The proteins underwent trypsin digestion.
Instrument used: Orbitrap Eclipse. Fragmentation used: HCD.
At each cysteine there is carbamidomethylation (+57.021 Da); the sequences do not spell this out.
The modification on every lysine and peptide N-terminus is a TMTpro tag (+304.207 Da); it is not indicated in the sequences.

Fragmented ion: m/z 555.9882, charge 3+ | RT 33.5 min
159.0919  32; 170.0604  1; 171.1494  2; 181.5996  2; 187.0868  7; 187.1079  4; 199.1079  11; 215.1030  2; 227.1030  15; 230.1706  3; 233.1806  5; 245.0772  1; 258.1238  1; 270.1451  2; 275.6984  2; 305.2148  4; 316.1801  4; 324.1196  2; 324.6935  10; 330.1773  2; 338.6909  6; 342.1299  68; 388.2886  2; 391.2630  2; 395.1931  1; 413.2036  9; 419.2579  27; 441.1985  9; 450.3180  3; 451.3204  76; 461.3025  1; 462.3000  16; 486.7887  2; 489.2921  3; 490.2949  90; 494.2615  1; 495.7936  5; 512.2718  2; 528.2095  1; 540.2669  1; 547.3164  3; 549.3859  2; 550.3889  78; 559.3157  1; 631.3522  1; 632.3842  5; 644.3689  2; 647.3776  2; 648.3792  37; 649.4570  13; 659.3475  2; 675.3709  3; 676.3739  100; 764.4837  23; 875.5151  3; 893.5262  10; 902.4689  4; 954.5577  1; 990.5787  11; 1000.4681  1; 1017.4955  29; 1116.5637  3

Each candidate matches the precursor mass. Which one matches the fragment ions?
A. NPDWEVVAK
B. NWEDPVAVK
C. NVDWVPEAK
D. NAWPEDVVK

Answer: D
The b and y ion matches total 2 for A, 5 for B, 2 for C and 14 for D.

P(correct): 99%
Matched peaks: 159.0919 W immonium, 187.1079 int(DV-CO), 199.1079 int(PE-CO), 215.1030 int(DV), 227.1030 int(PE), 245.0772 int(ED), 258.1238 int(AW), 275.6984 y2++, 305.2148 cleaved tag, 324.1196 int(PED-H2O), 342.1299 int(PED), 391.2630 a1, 419.2579 b1, 441.1985 int(PEDV), 451.3204 y1, 462.3000 a2, 486.7887 y6-H2O++, 490.2949 b2, 495.7936 y6++, 528.2095 int(WPED), 540.2669 int(PEDVV), 550.3889 y2, 648.3792 a3, 649.4570 y3, 659.3475 b3-NH3, 676.3739 b3, 764.4837 y4, 875.5151 y5-H2O, 893.5262 y5, 902.4689 b5, 990.5787 y6, 1000.4681 b6-NH3, 1017.4955 b6, 1116.5637 b7